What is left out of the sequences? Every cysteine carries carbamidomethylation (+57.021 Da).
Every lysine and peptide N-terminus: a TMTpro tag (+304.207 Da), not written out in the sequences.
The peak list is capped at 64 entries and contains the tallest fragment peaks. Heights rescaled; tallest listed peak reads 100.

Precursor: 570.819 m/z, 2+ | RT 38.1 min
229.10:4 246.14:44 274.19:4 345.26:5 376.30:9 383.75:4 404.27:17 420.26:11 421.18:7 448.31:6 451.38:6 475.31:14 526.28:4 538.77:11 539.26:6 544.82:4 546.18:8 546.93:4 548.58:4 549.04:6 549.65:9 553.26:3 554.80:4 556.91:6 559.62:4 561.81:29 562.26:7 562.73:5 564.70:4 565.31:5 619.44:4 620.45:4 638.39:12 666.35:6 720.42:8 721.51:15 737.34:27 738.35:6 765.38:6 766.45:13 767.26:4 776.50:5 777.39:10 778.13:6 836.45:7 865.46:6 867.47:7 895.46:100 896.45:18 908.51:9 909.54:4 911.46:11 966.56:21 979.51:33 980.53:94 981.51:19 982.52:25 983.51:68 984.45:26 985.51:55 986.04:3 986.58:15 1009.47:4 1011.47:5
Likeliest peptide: VAYQEAR (very high)
Chemical formula: C44[13C]7H82N12[15N]2O15 | Calculated mass: 1139.6260 Da | Backbone bonds with an ion: 6 of 6 | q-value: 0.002 | Source protein: Nuclear pore membrane glycoprotein 210 (NUP210, Q8TEM1) | Location: 935-941 | Taxon: Homo sapiens | Neutral mass: 1139.623 Da | Order not shown by the fragments: none
Assignments:
y2-NH3: 229.10
y2: 246.14
a1: 376.30
b1: 404.27
b2: 475.31
p-H2O^2: 561.81
b3: 638.39
y5: 666.35
y6: 737.34
y6 M+1: 738.35
b4: 766.45
b4 M+1: 767.26
a5: 867.47
b5: 895.46
b5 M+1: 896.45
b6: 966.56

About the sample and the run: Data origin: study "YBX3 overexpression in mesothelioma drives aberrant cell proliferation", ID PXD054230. This one is from Homo sapiens. The sample: material: cultured cells; mixed conditions: mesothelioma patient-derived cell lines 7T, 8T, 13T and healthy primary control cells. The enzyme used for digestion was trypsin. MS/MS on Orbitrap Fusion Lumos, fragmentation by CID. MS2 resolution: low (0.5 m/z tolerance).